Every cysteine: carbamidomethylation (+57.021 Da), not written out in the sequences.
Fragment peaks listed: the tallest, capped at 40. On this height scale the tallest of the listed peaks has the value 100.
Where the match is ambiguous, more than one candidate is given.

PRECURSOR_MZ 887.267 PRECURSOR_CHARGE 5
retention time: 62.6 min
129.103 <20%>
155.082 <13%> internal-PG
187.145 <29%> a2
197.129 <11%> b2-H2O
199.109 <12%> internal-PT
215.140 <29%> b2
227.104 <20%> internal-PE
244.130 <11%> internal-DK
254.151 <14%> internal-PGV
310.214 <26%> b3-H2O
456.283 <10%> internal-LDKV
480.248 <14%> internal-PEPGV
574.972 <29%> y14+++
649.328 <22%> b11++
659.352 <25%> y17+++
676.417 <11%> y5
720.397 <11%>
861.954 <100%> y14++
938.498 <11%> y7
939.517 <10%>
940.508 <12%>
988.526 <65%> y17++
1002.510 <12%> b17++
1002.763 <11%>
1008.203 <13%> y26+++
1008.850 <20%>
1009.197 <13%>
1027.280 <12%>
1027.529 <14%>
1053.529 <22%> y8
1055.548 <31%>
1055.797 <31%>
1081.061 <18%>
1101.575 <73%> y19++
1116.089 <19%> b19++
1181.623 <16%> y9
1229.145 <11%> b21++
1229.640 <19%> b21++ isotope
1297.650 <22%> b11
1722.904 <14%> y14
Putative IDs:
1. LTLVFEHVDQDLTTYLDKVPEPGVPTETIKDMMFQLLR (probable, 90%)
Modifications: none; Calculated mass: 4431.2746 Da; Bonds covered: 11 of 37; Species: Homo sapiens; Precursor neutral mass: 4431.299 Da

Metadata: The sample was prepared from Homo sapiens. Digest: trypsin. Fragmentation = HCD.